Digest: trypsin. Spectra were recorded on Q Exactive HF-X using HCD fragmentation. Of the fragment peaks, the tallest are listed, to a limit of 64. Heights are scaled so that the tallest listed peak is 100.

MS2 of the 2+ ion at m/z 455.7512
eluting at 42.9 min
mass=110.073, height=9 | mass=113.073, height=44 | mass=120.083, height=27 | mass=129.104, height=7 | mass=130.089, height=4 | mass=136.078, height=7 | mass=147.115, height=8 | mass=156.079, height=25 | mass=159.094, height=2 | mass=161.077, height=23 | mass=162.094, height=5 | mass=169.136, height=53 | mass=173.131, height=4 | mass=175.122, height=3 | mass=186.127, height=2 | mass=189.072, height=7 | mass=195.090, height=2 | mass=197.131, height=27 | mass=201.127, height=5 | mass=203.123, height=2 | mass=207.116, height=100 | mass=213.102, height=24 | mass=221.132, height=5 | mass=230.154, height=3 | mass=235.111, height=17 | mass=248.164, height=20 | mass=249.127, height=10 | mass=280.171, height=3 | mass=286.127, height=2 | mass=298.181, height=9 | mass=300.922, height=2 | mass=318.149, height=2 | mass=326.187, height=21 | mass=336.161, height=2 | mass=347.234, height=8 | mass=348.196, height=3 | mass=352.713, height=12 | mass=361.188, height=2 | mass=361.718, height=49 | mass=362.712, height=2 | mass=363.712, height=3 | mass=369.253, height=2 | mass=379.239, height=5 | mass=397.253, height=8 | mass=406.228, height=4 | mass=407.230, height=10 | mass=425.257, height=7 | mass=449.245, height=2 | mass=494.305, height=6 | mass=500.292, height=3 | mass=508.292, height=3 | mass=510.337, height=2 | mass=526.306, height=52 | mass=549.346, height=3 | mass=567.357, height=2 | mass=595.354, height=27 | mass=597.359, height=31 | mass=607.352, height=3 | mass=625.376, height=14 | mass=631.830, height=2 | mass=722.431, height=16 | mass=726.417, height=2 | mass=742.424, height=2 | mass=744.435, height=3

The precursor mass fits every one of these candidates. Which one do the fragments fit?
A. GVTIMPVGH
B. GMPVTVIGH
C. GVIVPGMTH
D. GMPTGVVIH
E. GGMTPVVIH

The answer is B.

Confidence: secure
Annotation: [(110.07, "immonium H"), (156.08, "y1"), (161.08, "a2"), (189.07, "b2"), (195.09, "y2-H2O"), (213.10, "y2"), (280.17, "PVT-H2O internal"), (286.13, "b3"), (298.18, "PVT internal"), (326.19, "y3"), (352.71, "y7-H2O++"), (361.72, "y7++"), (397.25, "PVTV internal"), (425.26, "y4"), (508.29, "y5-H2O"), (510.34, "PVTVI internal"), (526.31, "y5"), (567.36, "PVTVIG internal"), (625.38, "y6"), (722.43, "y7")]